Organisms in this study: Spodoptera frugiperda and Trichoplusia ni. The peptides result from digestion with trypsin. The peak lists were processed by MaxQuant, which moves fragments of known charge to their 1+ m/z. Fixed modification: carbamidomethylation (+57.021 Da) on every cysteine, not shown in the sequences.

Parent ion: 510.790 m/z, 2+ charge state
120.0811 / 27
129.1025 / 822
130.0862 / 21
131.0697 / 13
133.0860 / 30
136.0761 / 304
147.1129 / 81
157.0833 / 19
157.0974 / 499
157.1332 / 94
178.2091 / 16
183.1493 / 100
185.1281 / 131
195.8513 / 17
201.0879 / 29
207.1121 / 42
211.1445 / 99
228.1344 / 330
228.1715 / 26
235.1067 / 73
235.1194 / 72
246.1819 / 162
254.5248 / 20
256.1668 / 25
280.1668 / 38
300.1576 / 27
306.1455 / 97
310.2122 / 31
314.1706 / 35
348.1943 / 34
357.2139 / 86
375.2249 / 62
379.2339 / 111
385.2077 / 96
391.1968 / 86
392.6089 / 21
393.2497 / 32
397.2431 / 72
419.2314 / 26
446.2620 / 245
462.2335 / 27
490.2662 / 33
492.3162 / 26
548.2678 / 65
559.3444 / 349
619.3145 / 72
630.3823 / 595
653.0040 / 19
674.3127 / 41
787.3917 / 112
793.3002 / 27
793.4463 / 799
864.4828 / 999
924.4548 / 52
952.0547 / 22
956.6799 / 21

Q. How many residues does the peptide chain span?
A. It has 9 residues.

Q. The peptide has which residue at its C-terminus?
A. K, that is, lysine.

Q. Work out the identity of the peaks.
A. y1 +K at 147.1129, y2 +V at 246.1819, y3 +E at 375.2249, y4 +A at 446.2620, y5 +L at 559.3444, y6 +A at 630.3823, y7 +Y at 793.4463, y8 +A at 864.4828, b1 +[Carbamyl]-I at 157.0974, b2 +A at 228.1344, b3 +Y at 391.1968, b4 +A at 462.2335, y1-NH3 at 130.0862, y2-H2O at 228.1715, y3-H2O at 357.2139, a1 at 129.1025, int. AL-CO at 157.1332, int. AL at 185.1281, int. AE at 201.0879, int. AY-CO at 207.1121, int. AY at 235.1067, int. ALA at 256.1668, int. AEV at 300.1576, int. AYA at 306.1455, int. LAE at 314.1706, int. YAL at 348.1943, int. ALAE at 385.2077, int. AYAL at 419.2314, imm Y at 136.0761

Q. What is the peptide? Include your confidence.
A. [Carbamyl]-IAYALAEVK
Conf.: strong, 90%

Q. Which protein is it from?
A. KH domain-containing, RNA-binding, signal transduction-associated protein 2 isoform X1 (LOC118277122, A0A9R0DFV0, Spodoptera frugiperda), residues 188 to 196 (other genes whose proteins hold it: 1).

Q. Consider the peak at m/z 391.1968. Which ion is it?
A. m/z 391.1968, ion b3, the first 3 residues (IAY), charge 1+.